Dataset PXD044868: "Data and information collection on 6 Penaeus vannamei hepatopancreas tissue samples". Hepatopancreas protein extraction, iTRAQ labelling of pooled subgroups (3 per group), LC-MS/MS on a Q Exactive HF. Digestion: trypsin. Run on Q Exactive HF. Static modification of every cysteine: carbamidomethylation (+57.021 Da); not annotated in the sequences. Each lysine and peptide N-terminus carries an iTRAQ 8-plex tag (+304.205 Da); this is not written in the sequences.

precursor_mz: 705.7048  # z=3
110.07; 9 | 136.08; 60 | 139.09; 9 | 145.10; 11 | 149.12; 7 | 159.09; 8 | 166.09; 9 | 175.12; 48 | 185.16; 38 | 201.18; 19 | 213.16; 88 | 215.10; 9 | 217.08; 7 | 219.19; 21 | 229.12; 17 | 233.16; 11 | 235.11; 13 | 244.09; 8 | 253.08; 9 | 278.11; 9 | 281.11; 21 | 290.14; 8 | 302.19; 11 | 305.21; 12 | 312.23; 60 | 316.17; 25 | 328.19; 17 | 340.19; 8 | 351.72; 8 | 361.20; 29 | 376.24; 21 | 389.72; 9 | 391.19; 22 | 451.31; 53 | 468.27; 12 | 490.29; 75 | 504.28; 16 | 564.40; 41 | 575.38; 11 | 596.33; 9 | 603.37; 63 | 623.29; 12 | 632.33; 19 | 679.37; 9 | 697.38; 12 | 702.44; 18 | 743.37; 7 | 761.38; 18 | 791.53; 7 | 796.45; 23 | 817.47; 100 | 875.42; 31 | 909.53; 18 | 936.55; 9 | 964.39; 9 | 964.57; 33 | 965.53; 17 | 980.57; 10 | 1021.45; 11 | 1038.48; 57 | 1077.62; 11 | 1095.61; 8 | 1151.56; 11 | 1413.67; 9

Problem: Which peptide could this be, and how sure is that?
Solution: ANIVDFIYNEQITDR [99%]

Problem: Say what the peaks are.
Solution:
ion	m/z
imm. Y	136.08
y1	175.12
int(IV-CO)	185.16
int(IV)	213.16
int(VD)	215.10
int(TD)	217.08
int(NE)	244.09
int(YN)	278.11
y2	290.14
int(IVD)	328.19
y3	391.19
b2	490.29
y4	504.28
a3	575.38
b3	603.37
y5	632.33
b4	702.44
y6-H2O	743.37
y6	761.38
b5	817.47
y7	875.42
y8-NH3	1021.45
y8	1038.48
b7	1077.62
y9	1151.56
y11	1413.67